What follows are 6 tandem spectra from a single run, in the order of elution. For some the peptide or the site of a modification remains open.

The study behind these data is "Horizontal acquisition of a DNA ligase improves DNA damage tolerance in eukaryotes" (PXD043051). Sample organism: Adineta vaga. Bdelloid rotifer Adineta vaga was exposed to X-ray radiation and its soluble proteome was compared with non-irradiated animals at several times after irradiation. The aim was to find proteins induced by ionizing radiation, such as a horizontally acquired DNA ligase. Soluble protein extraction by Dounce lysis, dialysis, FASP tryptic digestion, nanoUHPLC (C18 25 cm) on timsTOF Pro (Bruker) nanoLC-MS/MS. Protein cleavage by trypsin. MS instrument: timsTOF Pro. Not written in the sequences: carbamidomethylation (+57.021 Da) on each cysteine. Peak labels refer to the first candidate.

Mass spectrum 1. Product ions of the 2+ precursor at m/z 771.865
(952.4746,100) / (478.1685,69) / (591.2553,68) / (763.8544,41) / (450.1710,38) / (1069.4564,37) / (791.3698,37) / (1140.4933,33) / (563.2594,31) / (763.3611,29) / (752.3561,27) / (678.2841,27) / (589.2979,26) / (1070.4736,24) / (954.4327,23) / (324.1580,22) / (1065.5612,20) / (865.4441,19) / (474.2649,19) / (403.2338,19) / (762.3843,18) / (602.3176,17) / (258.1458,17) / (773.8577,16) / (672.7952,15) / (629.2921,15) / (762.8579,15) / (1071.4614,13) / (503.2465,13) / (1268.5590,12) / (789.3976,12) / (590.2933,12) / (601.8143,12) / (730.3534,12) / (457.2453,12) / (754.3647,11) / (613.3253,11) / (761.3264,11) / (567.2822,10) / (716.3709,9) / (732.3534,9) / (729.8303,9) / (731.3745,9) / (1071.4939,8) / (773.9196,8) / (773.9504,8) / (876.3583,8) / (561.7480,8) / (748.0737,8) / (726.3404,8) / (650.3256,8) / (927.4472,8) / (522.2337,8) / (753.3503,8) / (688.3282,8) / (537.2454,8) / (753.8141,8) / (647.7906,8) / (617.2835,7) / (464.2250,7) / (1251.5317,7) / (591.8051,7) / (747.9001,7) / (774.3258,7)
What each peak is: 403.2338 y3 +QQK, 474.2649 y4 +A, 589.2979 y5 +D, 752.3561 y6 +Y, 865.4441 y7 +L, 952.4746 y8 +S, 1065.5612 y9 +I, 601.8143 y10^2 +H, 478.1685 b4, 591.2553 b5 +I, 678.2841 b6 +S, 791.3698 b7 +L, 954.4327 b8 +Y, 1069.4564 b9 +D, 1140.4933 b10 +A, 1268.5590 b11 +Q, 258.1458 y2-NH3, 457.2453 y4-NH3, 650.3256 y11-H2O^2, 561.7480 b10-H2O^2, 1251.5317 b11-NH3, 450.1710 a4, 563.2594 a5, 762.8579 precursor-H2O^2, 763.3611 precursor-NH3^2, 602.3176 y10^2 iso1
Call: [Glu->pyro-Glu]-ENDHISLYDAQQK
Confidence in the match: 70%
Other candidates: something unlisted (30%)
Neutral mass: 1541.715 Da

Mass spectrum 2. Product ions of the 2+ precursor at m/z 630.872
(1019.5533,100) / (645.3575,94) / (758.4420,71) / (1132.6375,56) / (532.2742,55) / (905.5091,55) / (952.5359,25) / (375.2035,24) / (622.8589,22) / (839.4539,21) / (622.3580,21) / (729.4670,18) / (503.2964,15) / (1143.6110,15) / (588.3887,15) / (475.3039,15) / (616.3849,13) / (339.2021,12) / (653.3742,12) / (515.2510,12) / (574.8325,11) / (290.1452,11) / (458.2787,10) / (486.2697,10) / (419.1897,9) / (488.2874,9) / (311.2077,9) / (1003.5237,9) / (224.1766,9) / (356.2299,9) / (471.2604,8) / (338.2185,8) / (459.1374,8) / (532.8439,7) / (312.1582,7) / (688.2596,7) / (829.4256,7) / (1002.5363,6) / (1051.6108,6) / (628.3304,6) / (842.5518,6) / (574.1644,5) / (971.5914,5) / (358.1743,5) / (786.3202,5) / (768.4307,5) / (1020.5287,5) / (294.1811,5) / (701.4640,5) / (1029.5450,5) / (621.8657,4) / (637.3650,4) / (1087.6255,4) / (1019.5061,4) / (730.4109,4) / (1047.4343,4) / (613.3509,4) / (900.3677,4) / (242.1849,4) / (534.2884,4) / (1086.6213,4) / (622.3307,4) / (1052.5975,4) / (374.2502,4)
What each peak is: nothing assigned
Call: no confident match
Neutral mass: 1259.729 Da

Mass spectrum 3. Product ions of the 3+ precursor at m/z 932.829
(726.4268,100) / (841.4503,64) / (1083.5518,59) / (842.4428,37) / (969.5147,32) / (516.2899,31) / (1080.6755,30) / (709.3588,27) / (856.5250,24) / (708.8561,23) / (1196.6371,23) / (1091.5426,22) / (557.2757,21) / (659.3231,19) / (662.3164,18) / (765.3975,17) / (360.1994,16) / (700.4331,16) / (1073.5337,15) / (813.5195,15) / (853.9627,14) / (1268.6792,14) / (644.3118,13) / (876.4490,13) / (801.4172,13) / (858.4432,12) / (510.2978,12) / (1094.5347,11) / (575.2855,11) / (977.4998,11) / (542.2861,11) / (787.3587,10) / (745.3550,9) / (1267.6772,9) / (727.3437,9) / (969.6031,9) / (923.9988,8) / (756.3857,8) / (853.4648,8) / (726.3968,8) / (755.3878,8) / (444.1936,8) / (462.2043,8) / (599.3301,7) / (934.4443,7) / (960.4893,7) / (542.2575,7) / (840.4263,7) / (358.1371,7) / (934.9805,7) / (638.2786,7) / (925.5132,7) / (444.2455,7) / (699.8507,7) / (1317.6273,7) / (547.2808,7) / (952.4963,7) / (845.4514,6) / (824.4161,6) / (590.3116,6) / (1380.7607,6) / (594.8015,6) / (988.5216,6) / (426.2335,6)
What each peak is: nothing assigned
Call: unassigned
Neutral mass: 2795.465 Da

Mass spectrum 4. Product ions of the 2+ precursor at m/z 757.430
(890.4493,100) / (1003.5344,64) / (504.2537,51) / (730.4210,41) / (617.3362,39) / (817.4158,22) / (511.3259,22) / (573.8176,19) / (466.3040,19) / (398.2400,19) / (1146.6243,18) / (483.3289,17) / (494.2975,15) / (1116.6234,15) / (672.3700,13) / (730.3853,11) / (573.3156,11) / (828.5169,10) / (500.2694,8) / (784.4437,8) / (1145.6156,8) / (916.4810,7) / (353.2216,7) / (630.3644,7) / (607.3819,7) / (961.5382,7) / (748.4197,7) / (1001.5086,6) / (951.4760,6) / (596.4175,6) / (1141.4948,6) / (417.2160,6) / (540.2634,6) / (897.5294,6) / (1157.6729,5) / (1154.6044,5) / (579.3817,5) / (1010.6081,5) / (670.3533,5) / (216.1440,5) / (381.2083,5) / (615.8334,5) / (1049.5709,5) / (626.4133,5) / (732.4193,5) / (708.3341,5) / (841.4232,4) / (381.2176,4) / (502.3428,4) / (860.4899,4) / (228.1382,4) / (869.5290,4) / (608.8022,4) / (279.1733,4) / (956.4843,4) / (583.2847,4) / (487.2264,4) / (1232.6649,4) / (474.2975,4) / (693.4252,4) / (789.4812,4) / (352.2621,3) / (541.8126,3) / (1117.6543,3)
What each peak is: 417.2160 y3 +QNR, 504.2537 y4 +S, 617.3362 y5 +L, 730.4210 y6 +L, 890.4493 y7 +C, 1003.5344 y8 +L, 1116.6234 y9 +L, 615.8334 y10^2 +N, 672.3700 y11^2 +L, 398.2400 b4, 511.3259 b5 +L, 784.4437 b7 +LC, 897.5294 b8 +L, 1010.6081 b9 +L, 487.2264 y4-NH3, 381.2176 b4-NH3, 494.2975 b5-NH3, 607.3819 b6-NH3, 483.3289 a5, 869.5290 a8, 748.4197 precursor-H2O^2
Call: LGLNLLCLLSQNR
Confidence in the match: 99%
Bonds covered: 9 of 12; Neutral mass: 1512.845 Da

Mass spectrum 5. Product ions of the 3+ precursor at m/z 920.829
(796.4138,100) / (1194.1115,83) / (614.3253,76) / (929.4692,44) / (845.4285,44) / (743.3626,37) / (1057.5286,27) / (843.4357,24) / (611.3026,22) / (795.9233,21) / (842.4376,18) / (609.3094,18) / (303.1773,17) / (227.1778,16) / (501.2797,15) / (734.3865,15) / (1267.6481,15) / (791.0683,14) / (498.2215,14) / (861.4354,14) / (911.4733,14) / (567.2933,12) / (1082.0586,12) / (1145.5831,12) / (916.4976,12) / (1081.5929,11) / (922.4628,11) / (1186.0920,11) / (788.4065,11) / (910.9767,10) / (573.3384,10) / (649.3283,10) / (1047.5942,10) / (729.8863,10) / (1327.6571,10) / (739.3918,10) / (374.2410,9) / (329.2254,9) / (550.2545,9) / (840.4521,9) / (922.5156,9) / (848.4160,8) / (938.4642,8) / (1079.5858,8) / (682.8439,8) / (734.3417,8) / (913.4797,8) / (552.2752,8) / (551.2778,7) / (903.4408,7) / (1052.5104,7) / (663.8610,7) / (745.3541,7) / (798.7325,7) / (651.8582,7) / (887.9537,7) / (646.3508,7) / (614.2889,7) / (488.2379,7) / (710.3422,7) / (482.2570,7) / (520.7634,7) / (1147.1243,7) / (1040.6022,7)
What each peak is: 303.1773 y2 +QR, 614.3253 y5 +PVD, 743.3626 y6 +E, 842.4376 y7 +V, 929.4692 y8 +S, 1057.5286 y9 +Q, 861.4354 y15^2, 910.9767 y16^2 +V, 1145.5831 y20^2, 1194.1115 y21^2 +P, 796.4138 y21^3, 1267.6481 y22^2 +F, 845.4285 y22^3, 227.1778 b2 +LL, 374.2410 b3 +F, 922.5156 b8-H2O, 911.4733 y16^2 iso1
Call: LLFPQNNLVLTSIDIQSVEPVDQR with a sodium ion in place of a proton (+21.982 Da) (unlocalised)
Confidence in the match: 40%
Other candidates: something unlisted (60%)
Neutral mass: 2759.465 Da

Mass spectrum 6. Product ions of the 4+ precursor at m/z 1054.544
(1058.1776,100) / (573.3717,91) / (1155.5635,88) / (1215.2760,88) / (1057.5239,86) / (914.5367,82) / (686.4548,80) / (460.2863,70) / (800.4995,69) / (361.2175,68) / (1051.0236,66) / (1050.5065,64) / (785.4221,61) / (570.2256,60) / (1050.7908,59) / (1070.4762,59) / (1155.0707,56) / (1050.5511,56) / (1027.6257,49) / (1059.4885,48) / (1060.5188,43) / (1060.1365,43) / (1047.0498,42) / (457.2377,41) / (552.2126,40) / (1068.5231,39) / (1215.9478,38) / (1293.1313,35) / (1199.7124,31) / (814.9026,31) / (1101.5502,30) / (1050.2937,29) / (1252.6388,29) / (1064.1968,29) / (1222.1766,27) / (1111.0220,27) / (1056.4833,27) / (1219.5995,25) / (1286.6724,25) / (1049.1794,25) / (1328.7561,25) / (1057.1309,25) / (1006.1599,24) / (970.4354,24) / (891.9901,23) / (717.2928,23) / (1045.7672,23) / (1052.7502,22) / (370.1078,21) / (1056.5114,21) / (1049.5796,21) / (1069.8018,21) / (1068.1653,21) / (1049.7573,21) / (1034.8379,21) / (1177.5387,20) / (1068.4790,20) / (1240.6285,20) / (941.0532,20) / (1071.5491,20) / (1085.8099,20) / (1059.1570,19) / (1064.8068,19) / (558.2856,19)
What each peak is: 361.2175 y3 +VSR, 460.2863 y4 +V, 573.3717 y5 +L, 686.4548 y6 +L, 800.4995 y7 +N, 914.5367 y8 +N, 1027.6257 y9 +L, 1199.7124 y11 +TA, 1328.7561 y12 +E, 1050.2937 precursor-NH3^4, 457.2377 QTQV internal, 1050.5511 precursor-NH3^4 iso1
Call: VSEQTQVN[Deamidated]NQVQQMFETILSKPDQLETALNNLLVVSR
Confidence in the match: 20%
Other candidates: VSEQTQVNNQVQQMFETILSKPDQ[Deamidated]LETALNNLLVVSR (20%); VSEQTQVNN[Deamidated]QVQQMFETILSKPDQLETALNNLLVVSR (20%); VSEQTQVNNQVQQMFETILSKPDQLETALNNLLVVSR selected as M+1 (5%); something unlisted (35%)
Neutral mass: 4214.147 Da